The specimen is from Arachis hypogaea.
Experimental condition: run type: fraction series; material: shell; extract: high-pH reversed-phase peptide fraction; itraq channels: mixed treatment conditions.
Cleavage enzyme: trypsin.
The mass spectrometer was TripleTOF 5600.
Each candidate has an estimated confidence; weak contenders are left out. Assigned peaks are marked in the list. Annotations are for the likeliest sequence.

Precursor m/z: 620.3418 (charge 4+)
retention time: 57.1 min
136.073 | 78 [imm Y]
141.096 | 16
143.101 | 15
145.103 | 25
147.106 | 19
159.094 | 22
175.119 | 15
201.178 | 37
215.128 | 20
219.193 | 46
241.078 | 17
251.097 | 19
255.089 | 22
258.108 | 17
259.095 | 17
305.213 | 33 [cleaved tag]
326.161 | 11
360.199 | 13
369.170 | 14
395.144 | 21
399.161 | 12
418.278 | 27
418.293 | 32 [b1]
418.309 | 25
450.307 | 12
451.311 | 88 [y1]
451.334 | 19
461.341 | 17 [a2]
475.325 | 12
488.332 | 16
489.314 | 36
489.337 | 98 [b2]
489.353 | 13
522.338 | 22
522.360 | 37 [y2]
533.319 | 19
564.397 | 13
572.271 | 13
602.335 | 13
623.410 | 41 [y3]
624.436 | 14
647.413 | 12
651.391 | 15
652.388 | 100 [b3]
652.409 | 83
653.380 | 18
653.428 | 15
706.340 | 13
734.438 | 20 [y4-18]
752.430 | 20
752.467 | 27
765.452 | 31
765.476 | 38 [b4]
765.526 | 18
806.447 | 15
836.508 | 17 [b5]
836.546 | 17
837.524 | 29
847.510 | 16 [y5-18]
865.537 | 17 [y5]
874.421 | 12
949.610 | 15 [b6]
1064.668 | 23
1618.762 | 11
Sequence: [iTRAQ8plex]-LAYIALDYEQELETAK[iTRAQ8plex] (high)
PTMs: an iTRAQ 8-plex tag on the N-terminus and an iTRAQ 8-plex tag on K16; Monoisotopic mass: 2477.3515 Da; Error: -5.4 ppm; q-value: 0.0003; Order not shown by the fragments: D7-E11, L12-E13